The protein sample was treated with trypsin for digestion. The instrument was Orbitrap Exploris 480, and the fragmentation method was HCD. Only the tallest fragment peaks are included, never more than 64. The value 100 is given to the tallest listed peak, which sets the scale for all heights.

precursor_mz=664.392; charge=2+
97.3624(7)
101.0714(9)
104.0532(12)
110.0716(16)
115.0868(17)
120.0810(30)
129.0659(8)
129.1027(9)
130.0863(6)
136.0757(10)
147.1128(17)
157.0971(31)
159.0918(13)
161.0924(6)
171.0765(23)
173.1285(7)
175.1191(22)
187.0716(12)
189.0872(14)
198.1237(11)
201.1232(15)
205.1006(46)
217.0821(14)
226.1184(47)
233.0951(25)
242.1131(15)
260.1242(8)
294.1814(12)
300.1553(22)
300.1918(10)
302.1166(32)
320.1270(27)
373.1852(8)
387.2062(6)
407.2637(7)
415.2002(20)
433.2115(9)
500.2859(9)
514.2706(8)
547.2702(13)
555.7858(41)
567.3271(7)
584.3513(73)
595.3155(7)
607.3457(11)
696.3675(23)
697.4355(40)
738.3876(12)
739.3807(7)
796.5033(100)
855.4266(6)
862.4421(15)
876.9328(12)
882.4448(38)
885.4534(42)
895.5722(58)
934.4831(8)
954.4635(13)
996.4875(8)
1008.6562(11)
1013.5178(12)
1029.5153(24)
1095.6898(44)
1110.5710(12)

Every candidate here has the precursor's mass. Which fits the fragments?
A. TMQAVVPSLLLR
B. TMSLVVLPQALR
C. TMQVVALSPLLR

B - TMSLVVLPQALR. The matched b and y ions number 3 for A, 10 for B and 3 for C.

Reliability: almost certain, 99%
Interpreted peaks:
m/z 175.1191: y1
m/z 584.3513: y5
m/z 697.4355: y6
m/z 796.5033: y7
m/z 895.5722: y8
m/z 1008.6562: y9
m/z 1095.6898: y10
m/z 233.0951: b2
m/z 320.1270: b3
m/z 433.2115: b4
m/z 567.3271: y5-NH3
m/z 302.1166: b3-H2O
m/z 415.2002: b4-H2O
m/z 514.2706: b5-H2O
m/z 205.1006: a2
m/z 173.1285: SL-CO internal
m/z 198.1237: PQ-CO internal
m/z 201.1232: SL internal
m/z 226.1184: PQ internal
m/z 300.1918: SLV internal
m/z 101.0714: Q immonium
m/z 104.0532: M immonium
Likely co-fragmented peptide: TDPQFMAELFK/2 at m/z 663.82, with y1 147.1128, b2 217.0821, y2 294.1814, y3 407.2637, y5 607.3457, y6 738.3876, y7 885.4534, y8 1013.5178, y9 1110.5710